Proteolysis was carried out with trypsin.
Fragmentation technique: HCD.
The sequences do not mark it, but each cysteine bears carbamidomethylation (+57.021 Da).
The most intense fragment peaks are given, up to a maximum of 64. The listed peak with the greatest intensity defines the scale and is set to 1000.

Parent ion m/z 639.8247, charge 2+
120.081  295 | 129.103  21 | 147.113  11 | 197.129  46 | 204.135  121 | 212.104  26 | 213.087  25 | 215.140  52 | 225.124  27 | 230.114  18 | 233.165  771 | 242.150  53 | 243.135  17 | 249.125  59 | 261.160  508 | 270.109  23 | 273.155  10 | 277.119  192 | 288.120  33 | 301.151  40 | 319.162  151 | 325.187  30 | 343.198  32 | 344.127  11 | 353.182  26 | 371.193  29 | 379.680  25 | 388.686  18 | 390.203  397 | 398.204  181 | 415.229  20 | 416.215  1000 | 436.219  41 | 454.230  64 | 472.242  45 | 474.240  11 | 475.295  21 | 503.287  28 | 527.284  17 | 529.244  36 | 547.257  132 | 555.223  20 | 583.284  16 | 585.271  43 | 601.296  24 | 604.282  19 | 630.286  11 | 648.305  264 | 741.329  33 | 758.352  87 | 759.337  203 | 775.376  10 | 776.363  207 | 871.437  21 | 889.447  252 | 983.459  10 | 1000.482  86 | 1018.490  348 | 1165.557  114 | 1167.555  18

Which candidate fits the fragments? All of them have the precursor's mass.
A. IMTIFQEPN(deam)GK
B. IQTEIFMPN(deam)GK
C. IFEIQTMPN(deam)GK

Option C.

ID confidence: 99%
Fragment ions: F immonium at 120.08, y1-H2O at 129.10, y1 at 147.11, y2 at 204.14, internal QT-H2O at 212.10, internal PN(deam) at 213.09, internal EI-CO at 215.14, internal EI-H2O at 225.12, internal QT at 230.11, a2 at 233.17, internal IQ at 242.15, internal EI at 243.14, internal FE-CO at 249.13, b2 at 261.16, internal PN(deam)G at 270.11, internal FE at 277.12, y3-H2O at 301.15, y3 at 319.16, internal IQT-H2O at 325.19, internal IQT at 343.20, internal MPN(deam) at 344.13, internal EIQ-H2O at 353.18, internal EIQ at 371.19, y7-H2O(2+) at 379.68, y7(2+) at 388.69, b3 at 390.20, y4-H2O at 398.20, y4 at 416.22, y8-H2O(2+) at 436.22, internal EIQT at 472.24, internal IQTM at 474.24, a4 at 475.30, b4 at 503.29, y5 at 547.26, y10(2+) at 583.28, y6 at 648.31, y7-H2O at 758.35, y7-NH3 at 759.34, y7 at 776.36, y8-H2O at 871.44, y8 at 889.45, y9-H2O at 1000.48, y9 at 1018.49, y10 at 1165.56